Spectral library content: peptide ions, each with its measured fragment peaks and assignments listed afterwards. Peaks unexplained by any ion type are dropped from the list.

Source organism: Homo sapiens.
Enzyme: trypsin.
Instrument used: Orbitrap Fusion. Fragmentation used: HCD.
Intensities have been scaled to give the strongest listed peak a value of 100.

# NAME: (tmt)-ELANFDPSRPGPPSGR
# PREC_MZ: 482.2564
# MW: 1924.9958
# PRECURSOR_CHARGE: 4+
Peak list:
• 120.08	81 "imm F"
• 155.08	3 "internal-PG"
• 157.10	3 "internal-PS-CO"
• 158.09	5 "y1-NH3"
• 175.12	14 "y1"
• 185.09	5 "internal-PS"
• 230.17	25 "whole tag"
• 244.14	2 "internal-SR"
• 257.14	3 "y5(2+)"
• 263.10	3 "internal-FD"
• 299.17	3 "internal-LAN"
• 319.17	3 "y3"
• 331.22	5 "a1"
• 334.18	2 "y7(2+)"
• 336.52	4 "y10(3+)"
• 341.19	10 "internal-PSR"
• 359.21	29 "b1"
• 403.72	2 "y8-NH3(2+)"
• 416.22	8 "y4"
• 444.30	9 "a2"
• 454.28	2 "b2-H2O"
• 455.74	13 "y9(2+)"
• 472.30	46 "b2"
• 495.27	14 "y5-H2O"
• 496.26	7 "y5-NH3"
• 504.27	100 "y10(2+)"
• 513.27	4 "y5"
• 515.34	3 "a3"
• 543.33	32 "b3"
• 561.78	3 "y11(2+)"
• 570.30	5 "y6"
• 629.38	5 "a4"
• 635.32	2 "y12(2+)"
• 650.33	2 "y7-NH3"
• 657.38	35 "b4"
• 667.35	34 "y7"
• 805.43	3 "y8-H2O"
• 893.45	4 "y9-NH3"
END
Confidence: almost certain, 99%

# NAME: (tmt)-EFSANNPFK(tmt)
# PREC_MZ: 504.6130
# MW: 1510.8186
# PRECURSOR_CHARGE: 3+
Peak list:
• 120.08	43 "imm F"
• 230.17	75 "whole tag"
• 310.70	15 "y3(2+)"
• 331.22	9 "a1"
• 359.21	26 "b1"
• 376.27	100 "y1"
• 506.27	19 "b2"
• 523.34	53 "y2"
• 565.32	8 "a3"
• 575.30	16 "b3-H2O"
• 593.31	38 "b3"
• 620.40	47 "y3"
• 636.35	9 "a4"
• 664.35	30 "b4"
• 750.40	9 "a5"
• 778.39	27 "b5"
• 892.43	7 "b6"
END
Confidence: almost certain, 99%

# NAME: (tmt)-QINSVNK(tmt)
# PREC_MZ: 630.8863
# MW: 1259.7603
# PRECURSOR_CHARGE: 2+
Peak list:
• 230.17	100 "whole tag"
• 330.23	29 "a1"
• 358.23	63 "b1"
• 376.28	20 "y1"
• 443.32	11 "a2"
• 471.31	15 "b2"
• 490.32	30 "y2"
• 585.35	19 "b3"
• 589.39	11 "y3"
• 621.88	4 "p-H2O(2+)"
• 622.37	12 "p-NH3(2+)"
• 644.39	5 "a4"
• 672.38	15 "b4"
• 676.42	14 "y4"
• 743.46	7 "a5"
• 771.45	15 "b5"
• 773.44	4 "y5-NH3"
• 790.46	27 "y5"
• 885.50	11 "b6"
• 903.54	32 "y6"
END
Confidence: almost certain, 99%